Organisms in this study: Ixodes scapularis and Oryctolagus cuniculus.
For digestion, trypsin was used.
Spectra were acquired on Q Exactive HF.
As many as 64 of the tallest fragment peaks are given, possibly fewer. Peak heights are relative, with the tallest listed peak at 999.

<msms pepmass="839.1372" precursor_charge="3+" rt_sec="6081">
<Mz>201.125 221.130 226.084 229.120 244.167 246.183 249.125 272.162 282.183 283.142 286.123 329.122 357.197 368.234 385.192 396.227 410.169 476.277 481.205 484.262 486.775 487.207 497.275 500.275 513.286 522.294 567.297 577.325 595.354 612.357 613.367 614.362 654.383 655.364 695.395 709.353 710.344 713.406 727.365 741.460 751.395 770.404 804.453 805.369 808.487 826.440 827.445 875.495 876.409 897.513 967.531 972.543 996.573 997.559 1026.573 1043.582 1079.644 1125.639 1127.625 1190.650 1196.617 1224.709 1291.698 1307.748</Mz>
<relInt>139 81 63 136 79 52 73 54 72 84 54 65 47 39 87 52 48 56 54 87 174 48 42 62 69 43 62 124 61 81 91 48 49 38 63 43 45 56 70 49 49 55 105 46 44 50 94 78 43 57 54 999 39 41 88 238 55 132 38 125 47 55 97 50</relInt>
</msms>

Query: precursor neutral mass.
The m/z less the proton mass (1.00728), all multiplied by 3, is 2514.390 Da.

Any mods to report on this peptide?
No, there is none to report.

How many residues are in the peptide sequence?
24 amino acid residues.

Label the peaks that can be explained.
246.183 -> y2, 476.277 -> y4, 577.325 -> y5, 804.453 -> y7, 875.495 -> y8, 972.543 -> y9, 486.775 -> y9++, 1043.582 -> y10, 522.294 -> y10++, 1190.650 -> y11, 1291.698 -> y12, 229.120 -> b2, 500.275 -> b5, 741.460 -> b7, 1026.573 -> b10, 1125.639 -> b11, 1224.709 -> b12, 513.286 -> y10-H2O++, 595.354 -> b6-H2O, 1307.748 -> b13-H2O, 654.383 -> b13-H2O++, 201.125 -> a2, 221.130 -> int TF-CO, 249.125 -> int TF, 272.162 -> int TGL, 283.142 -> int PAN, 286.123 -> int PGM, 385.192 -> int PGMV, 396.227 -> int PANI, 484.262 -> int PGMVV, 497.275 -> int PANIT

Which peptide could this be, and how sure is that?
VETGLLKPGMVVTFAPANITTEVK
How sure: near certain, 99%

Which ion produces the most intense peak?
The peak at m/z 972.543 belongs to y9, i.e. the last 9 residues (PANITTEVK), charge 1+.

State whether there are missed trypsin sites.
None.